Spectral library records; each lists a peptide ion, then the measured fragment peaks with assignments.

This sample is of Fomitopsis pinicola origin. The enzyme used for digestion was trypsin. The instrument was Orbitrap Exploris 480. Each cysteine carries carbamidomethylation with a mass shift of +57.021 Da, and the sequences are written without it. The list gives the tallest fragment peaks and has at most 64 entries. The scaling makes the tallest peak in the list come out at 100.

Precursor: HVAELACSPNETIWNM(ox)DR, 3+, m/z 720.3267
129.102	8	?
133.043	6	Imm-C(cam)
159.093	6	Imm-W
163.314	5	?
173.108	4	?
173.129	8	?
175.119	10	y1+
209.140	9	a2+
212.103	11	?
226.551	100	?
237.135	8	b2+
311.169	4	b6++
346.395	4	?
424.178	6	?
437.216	6	b4+
487.232	6	?
550.298	10	b5+
551.214	7	y4+
621.342	11	b6+
637.785	5	y10-NH3++
673.310	15	y5-CH4SO+
737.314	24	y5+
738.298	7	?
777.379	5	?
781.370	12	b7+
786.382	8	?
841.409	5	?
850.395	11	y6+
851.382	7	?
868.396	10	b8+
887.435	11	y7-CH4SO+
951.424	8	y7+
1291.525	6	?
1292.602	6	?
1508.293	5	?
Match probability: 0.99

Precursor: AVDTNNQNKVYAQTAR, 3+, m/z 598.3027
129.102	8	?
136.076	8	Imm-Y
143.118	100	a2+
171.113	28	b2+
175.119	7	y1+
187.109	2	int VD-CO
189.088	4	int DT-CO
199.072	3	int DT-H2O
215.104	3	int VD
216.099	3	int TN
217.082	4	int DT
226.119	3	?
226.550	12	?
229.093	3	int NN
243.110	2	int NQ
243.144	2	int NK
246.157	4	y2+
286.140	3	b3+
313.113	2	?
326.964	3	?
328.962	4	?
337.153	2	?
347.205	6	y3+
427.156	2	?
445.168	4	int DTNN
475.261	10	y4+
546.299	21	y5+
573.231	3	?
580.806	1	y10-H2O++
581.308	3	y10-NH3++
589.813	2	y10++
646.834	5	y11++
670.244	2	?
682.322	1	?
692.340	2	y6-NH3+
695.349	3	y12-NH3++
703.859	6	y12++
704.364	6	y12++ isotope
709.363	50	y6+
737.361	2	?
745.874	4	y13-NH3++
754.386	13	y13++
781.336	3	?
790.400	2	?
794.376	3	?
794.875	5	?
798.336	2	?
802.890	7	y14-H2O++
803.387	16	y14-NH3++
808.431	25	y7+
811.898	40	y14++
818.410	3	?
861.928	3	?
896.417	3	?
897.423	3	?
914.437	4	?
936.528	12	y8+
1033.549	3	y9-NH3+
1050.568	17	y9+
1052.564	3	?
1161.640	2	?
1178.621	6	y10+
1275.627	2	?
1292.677	2	y11+
Match probability: 0.99